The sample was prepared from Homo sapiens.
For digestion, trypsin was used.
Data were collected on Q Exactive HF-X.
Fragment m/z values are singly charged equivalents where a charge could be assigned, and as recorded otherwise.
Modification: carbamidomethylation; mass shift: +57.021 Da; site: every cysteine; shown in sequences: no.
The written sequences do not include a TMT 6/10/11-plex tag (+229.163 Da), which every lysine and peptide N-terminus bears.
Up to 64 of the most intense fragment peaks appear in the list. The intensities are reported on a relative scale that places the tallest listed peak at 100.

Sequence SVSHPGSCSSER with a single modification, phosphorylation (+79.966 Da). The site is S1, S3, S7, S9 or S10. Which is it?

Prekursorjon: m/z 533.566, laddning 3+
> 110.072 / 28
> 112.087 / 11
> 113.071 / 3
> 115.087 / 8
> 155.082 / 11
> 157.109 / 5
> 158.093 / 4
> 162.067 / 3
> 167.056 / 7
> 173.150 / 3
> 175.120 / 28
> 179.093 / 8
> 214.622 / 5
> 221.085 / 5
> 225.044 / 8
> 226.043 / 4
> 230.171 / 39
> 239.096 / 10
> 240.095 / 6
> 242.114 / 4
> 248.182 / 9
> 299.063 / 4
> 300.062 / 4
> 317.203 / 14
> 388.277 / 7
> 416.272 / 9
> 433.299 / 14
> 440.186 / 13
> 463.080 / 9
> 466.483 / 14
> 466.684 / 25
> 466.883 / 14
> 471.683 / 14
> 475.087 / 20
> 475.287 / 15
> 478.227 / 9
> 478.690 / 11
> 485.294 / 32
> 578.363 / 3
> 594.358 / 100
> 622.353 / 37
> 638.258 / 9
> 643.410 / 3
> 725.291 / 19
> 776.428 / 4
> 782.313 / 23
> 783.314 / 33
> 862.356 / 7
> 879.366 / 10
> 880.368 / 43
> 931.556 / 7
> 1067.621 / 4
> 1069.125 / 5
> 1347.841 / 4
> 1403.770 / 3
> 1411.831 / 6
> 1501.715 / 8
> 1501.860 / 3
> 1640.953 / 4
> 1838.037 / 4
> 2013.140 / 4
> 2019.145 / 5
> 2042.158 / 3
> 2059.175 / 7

What is seen for b1 at 317.203 and b2 at 416.272 fits S3 and does not fit S1. Evidence: y8(2+) at 440.186, y6 at 725.291 and y7 at 782.313. Fits S3. Does not fit S7. Looking at y8(2+) at 440.186, y6 at 725.291 and y7 at 782.313, the match is with S3, not with S9. S3 bears the modification, and the peptide is SVS[Phospho]HPGSCSSER.

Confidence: firm
Fragment annotation: immonium H at 110.07, immonium R-NH3 at 112.09, y1-H2O at 157.11, y1-NH3 at 158.09, y1 at 175.12, intact tag at 230.17, internal-PGS at 242.11, b1 at 317.20, a2 at 388.28, b2 at 416.27, y8(2+) at 440.19, y4 at 478.23, b3-H3PO4 at 485.29, b4-H3PO4 at 622.35, y5 at 638.26, y6 at 725.29, b6-H3PO4 at 776.43, y7 at 782.31, y8 at 879.37